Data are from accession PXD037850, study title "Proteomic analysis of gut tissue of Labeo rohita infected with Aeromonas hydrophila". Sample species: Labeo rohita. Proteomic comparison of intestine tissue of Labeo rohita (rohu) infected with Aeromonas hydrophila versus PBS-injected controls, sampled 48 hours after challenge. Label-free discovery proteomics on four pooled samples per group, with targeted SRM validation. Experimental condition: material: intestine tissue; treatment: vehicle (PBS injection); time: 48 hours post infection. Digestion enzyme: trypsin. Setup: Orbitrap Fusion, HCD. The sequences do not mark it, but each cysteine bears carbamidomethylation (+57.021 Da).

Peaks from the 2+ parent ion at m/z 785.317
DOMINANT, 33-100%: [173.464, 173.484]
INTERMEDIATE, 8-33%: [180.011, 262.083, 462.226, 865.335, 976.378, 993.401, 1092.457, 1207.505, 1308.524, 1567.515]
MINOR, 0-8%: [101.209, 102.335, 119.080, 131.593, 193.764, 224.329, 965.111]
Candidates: {"TCTDVQCNEGTER": "99%"}
PTMs: only the fixed ones; Theoretical neutral mass: 1568.6195 Da; Bond coverage: 6 of 12; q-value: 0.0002; Protein match: Junctional adhesion molecule C (H4Q32_000740, A0ABQ8LLF7); Location: 76-88; Taxon: Labeo rohita; Measured neutral mass: 1568.619 Da; Order not shown by the fragments: T1-C2, C7-E9, G10-R13
Fragment assignments:
* 262.083 = b2
* 462.226 = y4
* 865.335 = y7
* 976.378 = y8-NH3
* 993.401 = y8
* 1092.457 = y9
* 1207.505 = y10
* 1308.524 = y11